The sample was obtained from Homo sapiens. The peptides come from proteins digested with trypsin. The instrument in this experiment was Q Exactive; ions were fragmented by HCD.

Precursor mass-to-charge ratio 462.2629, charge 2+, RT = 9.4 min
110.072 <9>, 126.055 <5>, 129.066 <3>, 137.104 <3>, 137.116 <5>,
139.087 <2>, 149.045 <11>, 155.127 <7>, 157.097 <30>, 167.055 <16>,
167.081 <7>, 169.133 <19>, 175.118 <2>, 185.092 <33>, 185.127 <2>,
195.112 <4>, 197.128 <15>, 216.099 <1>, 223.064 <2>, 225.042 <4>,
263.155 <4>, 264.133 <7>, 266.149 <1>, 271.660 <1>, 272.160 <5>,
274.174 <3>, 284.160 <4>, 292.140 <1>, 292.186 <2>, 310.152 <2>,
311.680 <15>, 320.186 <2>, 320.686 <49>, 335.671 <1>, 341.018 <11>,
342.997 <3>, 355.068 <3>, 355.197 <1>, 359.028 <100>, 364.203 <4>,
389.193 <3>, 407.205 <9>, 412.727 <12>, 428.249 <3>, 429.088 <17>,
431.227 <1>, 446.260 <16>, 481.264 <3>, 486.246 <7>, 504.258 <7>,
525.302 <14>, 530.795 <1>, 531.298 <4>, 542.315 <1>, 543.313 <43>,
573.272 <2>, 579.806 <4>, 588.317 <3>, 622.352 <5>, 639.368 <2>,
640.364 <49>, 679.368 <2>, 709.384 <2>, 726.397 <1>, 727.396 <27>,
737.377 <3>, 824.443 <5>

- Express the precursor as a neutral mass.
  Neutral mass: 922.511 Da; formula: (m/z − 1.00728) × 2.

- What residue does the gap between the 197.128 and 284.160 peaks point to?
  The gap comes to 87.032. The residue that fits is serine (S), residue mass 87.032.

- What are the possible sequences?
  VPSPPPGHK[+8.0142] - 0.99

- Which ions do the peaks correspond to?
  640.364 = y6+ | 320.686 = y6++ | 543.313 = y5+ | 185.092 = int. PS | 157.097 = int. PS-CO | 727.396 = y7+ | 169.133 = a2+ | 446.260 = y4+ | 197.128 = b2+ | 412.727 = y8++ | 110.072 = imm(H) | 167.081 = int. PS-H2O | 155.127 = y1+ | 486.246 = int. PPPGH | 272.160 = y5++ | 824.443 = y8+ | 137.116 = y1-H2O+ | 195.112 = int. PP | 364.203 = y7++ | 284.160 = b3+ | 389.193 = int. PPGH | 428.249 = y4-H2O+ | 274.174 = y2-H2O+ | 709.384 = y7-H2O+ | 292.186 = y2+ | 266.149 = b3-H2O+ | 355.197 = y7-H2O++ | 292.140 = int. PGH

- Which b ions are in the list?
  b2 and b3.

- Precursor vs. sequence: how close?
  We calculate m/z 462.2631, so the error is -0.4 ppm.

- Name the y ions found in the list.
  y1, y2, y4, y5, y6, y7 and y8.

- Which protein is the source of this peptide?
  DNA topoisomerase 1 (TOP1, P11387), residues 392 to 400.